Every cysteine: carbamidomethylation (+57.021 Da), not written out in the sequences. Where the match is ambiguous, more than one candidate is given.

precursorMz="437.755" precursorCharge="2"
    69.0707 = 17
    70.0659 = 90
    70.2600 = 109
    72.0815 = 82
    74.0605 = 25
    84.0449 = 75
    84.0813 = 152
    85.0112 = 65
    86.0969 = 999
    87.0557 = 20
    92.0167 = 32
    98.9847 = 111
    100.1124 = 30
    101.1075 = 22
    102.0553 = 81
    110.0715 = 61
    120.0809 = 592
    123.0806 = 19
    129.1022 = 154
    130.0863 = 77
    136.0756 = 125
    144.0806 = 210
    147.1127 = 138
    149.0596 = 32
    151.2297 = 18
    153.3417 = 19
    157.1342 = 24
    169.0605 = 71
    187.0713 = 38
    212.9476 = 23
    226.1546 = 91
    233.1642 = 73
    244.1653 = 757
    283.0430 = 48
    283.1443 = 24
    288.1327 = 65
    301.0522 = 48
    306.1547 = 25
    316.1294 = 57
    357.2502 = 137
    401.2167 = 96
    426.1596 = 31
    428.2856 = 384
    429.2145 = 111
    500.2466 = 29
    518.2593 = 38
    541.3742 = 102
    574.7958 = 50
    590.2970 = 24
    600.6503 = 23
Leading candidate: EGFLALPK
Reliability: 99%
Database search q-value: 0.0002 | From protein: Beta-glucosidase (SAMN05444388_104193, A0A1M5MJ24) | Organism: Flavobacterium johnsoniae | Precursor neutral mass: 873.495 Da | Order not fixed by the main ion series: E1-G2
Matched peaks:
imm(L/I)	86.0969
y2	244.1653
imm(F)	120.0809
y4	428.2856
y1-H2O	129.1022
imm(K-NH3)	84.0813
y1	147.1127
y3	357.2502
b4-H2O	429.2145
y5	541.3742
y2-H2O	226.1546
imm(P)	70.0659
a1	102.0553
y1-NH3	130.0863
imm(E-H2O)	84.0449
b2-H2O	169.0605
b3-H2O	316.1294
b5	518.2593
b2	187.0713
b5-H2O	500.2466
imm(K)	101.1075

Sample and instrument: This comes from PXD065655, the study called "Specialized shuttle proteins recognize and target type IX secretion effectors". The sample comes from Flavobacterium johnsoniae. The sample: strain: CJ1827 (streptomycin-resistant derivative of ATCC 17061); material: cell lysate; medium: Casitone Yeast Extract (CYE); extract: anti-GFP co-immunoprecipitation after DSSO cross-linking. Proteolysis was carried out with trypsin. Instrument for these spectra: Q Exactive Plus. Multiply charged fragments may be listed at their singly charged m/z, since the data were charge-deconvoluted.